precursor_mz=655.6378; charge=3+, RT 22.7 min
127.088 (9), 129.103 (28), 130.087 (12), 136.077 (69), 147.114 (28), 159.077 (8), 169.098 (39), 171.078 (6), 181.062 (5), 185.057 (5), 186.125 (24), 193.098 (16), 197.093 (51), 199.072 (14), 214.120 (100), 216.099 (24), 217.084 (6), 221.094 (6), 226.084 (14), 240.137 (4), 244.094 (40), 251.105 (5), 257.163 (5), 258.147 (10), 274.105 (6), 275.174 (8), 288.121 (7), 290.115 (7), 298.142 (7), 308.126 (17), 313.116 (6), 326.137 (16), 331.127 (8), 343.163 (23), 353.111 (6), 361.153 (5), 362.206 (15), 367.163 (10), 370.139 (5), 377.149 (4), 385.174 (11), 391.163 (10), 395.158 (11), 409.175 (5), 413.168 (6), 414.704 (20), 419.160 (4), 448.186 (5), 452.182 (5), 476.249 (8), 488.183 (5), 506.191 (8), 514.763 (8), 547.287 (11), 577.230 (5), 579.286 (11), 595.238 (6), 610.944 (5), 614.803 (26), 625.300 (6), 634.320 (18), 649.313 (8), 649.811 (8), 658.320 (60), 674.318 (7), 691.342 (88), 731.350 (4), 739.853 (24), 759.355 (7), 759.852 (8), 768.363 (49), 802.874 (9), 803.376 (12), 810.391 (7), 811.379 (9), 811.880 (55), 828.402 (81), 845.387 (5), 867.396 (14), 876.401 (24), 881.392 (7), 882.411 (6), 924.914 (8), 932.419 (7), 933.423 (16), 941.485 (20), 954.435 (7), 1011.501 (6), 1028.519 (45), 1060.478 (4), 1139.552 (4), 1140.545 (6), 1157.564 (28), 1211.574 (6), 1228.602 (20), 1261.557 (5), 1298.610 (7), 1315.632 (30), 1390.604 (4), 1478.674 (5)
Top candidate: VNESGYSAESLHGSANSQK
Est. probability: 99%
Also possible: none close
Chemical formula: C80H125N25O33; Share of listed intensity explained: 85%; Bond coverage: 18 of 18; Species: Trichoplusia ni; Precursor neutral mass: 1963.892 Da; Order not fixed by the main ion series: none
Marked peaks: [(147.114, "y1+"), (275.174, "y2+"), (362.206, "y3+"), (476.249, "y4+"), (547.287, "y5+"), (634.320, "y6+"), (691.342, "y7+"), (828.402, "y8+"), (414.704, "y8++"), (941.485, "y9+"), (1028.519, "y10+"), (514.763, "y10++"), (1157.564, "y11+"), (579.286, "y11++"), (1228.602, "y12+"), (614.803, "y12++"), (1315.632, "y13+"), (658.320, "y13++"), (739.853, "y14++"), (768.363, "y15++"), (811.880, "y16++"), (876.401, "y17++"), (933.423, "y18++"), (214.120, "b2+"), (343.163, "b3+"), (129.103, "y1-H2O+"), (130.087, "y1-NH3+"), (257.163, "y2-H2O+"), (258.147, "y2-NH3+"), (674.318, "y7-NH3+"), (810.391, "y8-H2O+"), (811.379, "y8-NH3+"), (1011.501, "y10-NH3+"), (1139.552, "y11-H2O+"), (1140.545, "y11-NH3+"), (1211.574, "y12-NH3+"), (1298.610, "y13-NH3+"), (649.313, "y13-H2O++"), (649.811, "y13-NH3++"), (759.355, "y15-H2O++"), (759.852, "y15-NH3++"), (802.874, "y16-H2O++"), (867.396, "y17-H2O++"), (924.914, "y18-NH3++"), (197.093, "b2-NH3+"), (326.137, "b3-NH3+"), (413.168, "b4-NH3+"), (186.125, "a2+"), (159.077, "internal-SA"), (193.098, "internal-GY-CO"), (199.072, "internal-ES-H2O"), (216.099, "internal-SQ"), (217.084, "internal-ES"), (221.094, "internal-GY"), (226.084, "internal-NE-H2O"), (244.094, "internal-NE"), (251.105, "internal-YS"), (274.105, "internal-ESG"), (288.121, "internal-SAE"), (290.115, "internal-SGY-H2O"), (308.126, "internal-SGY"), (313.116, "internal-NES-H2O"), (331.127, "internal-NES"), (395.158, "internal-SGYS"), (136.077, "Y immonium"), (803.376, "y16-H2O++ isotope")]

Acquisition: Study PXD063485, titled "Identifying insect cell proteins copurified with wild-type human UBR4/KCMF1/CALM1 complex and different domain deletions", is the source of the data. The sample was taken from Trichoplusia ni. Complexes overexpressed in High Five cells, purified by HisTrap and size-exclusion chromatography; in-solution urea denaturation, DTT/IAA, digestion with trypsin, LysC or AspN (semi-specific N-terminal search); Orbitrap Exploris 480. The sample: strain: High Five cells; material: purified recombinant human UBR4/KCMF1/CALM1 complex with copurified insect proteins; extract: HisTrap affinity and size-exclusion purification. The proteins underwent trypsin digestion. Acquired on Orbitrap Exploris 480 with HCD.